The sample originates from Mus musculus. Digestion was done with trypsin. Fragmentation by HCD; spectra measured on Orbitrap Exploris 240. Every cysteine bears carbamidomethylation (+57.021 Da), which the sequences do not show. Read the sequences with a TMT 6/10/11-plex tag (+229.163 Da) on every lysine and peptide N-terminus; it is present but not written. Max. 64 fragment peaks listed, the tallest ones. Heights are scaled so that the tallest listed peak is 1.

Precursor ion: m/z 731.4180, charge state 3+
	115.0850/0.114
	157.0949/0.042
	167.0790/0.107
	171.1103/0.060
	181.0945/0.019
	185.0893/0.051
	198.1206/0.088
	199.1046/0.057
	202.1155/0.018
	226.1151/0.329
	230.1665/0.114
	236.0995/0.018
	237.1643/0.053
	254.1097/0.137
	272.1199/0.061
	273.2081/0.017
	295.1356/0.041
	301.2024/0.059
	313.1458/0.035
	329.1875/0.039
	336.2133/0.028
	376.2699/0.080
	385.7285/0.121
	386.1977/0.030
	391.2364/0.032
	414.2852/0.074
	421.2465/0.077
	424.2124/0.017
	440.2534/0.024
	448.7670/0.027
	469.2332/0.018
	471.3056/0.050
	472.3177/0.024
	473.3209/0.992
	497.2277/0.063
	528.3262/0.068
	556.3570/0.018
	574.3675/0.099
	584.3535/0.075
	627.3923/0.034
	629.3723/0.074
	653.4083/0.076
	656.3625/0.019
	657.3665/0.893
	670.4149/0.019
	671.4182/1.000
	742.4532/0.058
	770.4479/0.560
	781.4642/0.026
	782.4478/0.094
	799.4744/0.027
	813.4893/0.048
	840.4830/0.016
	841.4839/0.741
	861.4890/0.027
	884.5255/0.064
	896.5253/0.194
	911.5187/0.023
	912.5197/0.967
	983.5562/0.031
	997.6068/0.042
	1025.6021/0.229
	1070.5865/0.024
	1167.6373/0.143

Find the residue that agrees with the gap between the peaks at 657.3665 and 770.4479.
The gap equals 113.0814 and corresponds to leucine or isoleucine (L/I), which has a residue mass of 113.0841.

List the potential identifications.
ALGGELAAIPSSPQPTPK
Estimated confidence: 0.99
Other contenders: none

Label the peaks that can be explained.
376.2699 (y1); 473.3209 (y2); 237.1643 (y2^2+); 574.3675 (y3); 671.4182 (y4); 336.2133 (y4^2+); 799.4744 (y5); 896.5253 (y6); 448.7670 (y6^2+); 983.5562 (y7); 1070.5865 (y8); 1167.6373 (y9); 301.2024 (b1); 414.2852 (b2); 471.3056 (b3); 528.3262 (b4); 657.3665 (b5); 770.4479 (b6); 841.4839 (b7); 912.5197 (b8); 1025.6021 (b9); 556.3570 (y3-H2O); 653.4083 (y4-H2O); 781.4642 (y5-H2O); 782.4478 (y5-NH3); 391.2364 (y5-H2O^2+); 440.2534 (y6-NH3^2+); 273.2081 (a1); 629.3723 (a5); 742.4532 (a6); 813.4893 (a7); 884.5255 (a8); 997.6068 (a9); 157.0949 (int(PS-CO)); 167.0790 (int(PS-H2O)); 171.1103 (int(LG)); 181.0945 (int(PT-H2O)); 185.0893 (int(PS)); 198.1206 (int(PQ-CO)); 199.1046 (int(PT)); 226.1151 (int(PQ)); 254.1097 (int(PSS-H2O)); 272.1199 (int(PSS)); 295.1356 (int(SPQ-H2O)); 313.1458 (int(SPQ)); 424.2124 (int(PQPT)); 497.2277 (int(PSSPQ)); 230.1665 (intact tag)

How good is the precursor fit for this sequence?
Theory gives m/z 731.4279; the error is then -13.5 ppm.

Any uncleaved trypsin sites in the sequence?
There are none.

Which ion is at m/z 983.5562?
The peak at m/z 983.5562 is assigned to y7, which represents the last 7 residues (SPQPTPK), charge 1+.

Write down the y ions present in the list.
y1, y2, y3, y4, y5, y6, y7, y8 and y9.